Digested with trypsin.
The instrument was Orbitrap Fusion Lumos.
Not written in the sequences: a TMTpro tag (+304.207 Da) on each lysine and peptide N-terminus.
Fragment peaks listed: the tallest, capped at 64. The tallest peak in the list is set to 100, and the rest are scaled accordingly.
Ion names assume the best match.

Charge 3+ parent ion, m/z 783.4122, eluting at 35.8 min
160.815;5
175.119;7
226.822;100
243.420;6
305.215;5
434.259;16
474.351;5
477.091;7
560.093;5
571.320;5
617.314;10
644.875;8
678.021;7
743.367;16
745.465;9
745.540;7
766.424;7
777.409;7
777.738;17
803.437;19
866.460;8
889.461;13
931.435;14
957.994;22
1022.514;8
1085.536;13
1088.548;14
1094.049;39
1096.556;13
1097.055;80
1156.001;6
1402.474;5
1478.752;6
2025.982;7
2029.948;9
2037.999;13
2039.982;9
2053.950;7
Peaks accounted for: 175.119 y(1); 617.314 y(5); 931.435 y(8); 803.437 y(11)++; 889.461 y(13)++; 957.994 y(14)++; 434.259 b(1); 571.320 b(2); 743.367 b(4); 644.875 b(6)++; 766.424 b(8)++; 866.460 b(10)++; 777.409 precursor-H2O+++; 777.738 precursor-NH3+++; 305.215 tag ion
Best hit: EHGDLKENAEYHAAR - 99%
PTMs: only the fixed ones; Explained intensity: 31%; Measured neutral mass: 2347.215 Da